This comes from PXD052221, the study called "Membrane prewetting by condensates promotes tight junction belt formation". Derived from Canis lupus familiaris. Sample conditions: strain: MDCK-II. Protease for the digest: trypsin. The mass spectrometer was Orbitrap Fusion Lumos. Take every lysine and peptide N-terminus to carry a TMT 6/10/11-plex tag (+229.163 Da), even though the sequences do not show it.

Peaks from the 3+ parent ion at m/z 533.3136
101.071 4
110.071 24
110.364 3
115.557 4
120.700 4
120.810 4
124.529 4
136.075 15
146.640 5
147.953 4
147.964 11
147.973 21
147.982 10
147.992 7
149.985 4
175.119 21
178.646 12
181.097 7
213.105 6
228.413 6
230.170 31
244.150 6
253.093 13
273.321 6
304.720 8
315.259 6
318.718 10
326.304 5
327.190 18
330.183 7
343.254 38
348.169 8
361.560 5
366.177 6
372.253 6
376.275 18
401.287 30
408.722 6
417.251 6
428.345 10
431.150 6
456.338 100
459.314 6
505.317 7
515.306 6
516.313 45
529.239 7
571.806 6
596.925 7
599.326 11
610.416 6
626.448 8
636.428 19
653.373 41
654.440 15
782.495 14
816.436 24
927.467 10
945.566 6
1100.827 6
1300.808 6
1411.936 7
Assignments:
y1: 175.119
y3: 401.287
y4: 516.313
y5: 653.373
y5^2+: 327.190
y6: 816.436
y6^2+: 408.722
y9^2+: 571.806
b1: 343.254
b2: 456.338
b4: 654.440
b5: 782.495
b6: 945.566
b8^2+: 599.326
y7-17: 927.467
b4-18: 636.428
a1: 315.259
a2: 428.345
a4: 626.448
int. HD: 253.093
int. HDI: 366.177
int. YHDI: 529.239
immonium Q: 101.071
immonium H: 110.071
immonium Y: 136.075
cleaved tag: 230.170
Sequence: LLPTQYHDIIR [99%]
Mass error: -0.1 ppm
Share of listed intensity explained: 68%
Bonds covered: 8 of 10
Protein's organism: Canis lupus
Neutral mass: 1596.919 Da
Order not fixed by the main ion series: P3-T4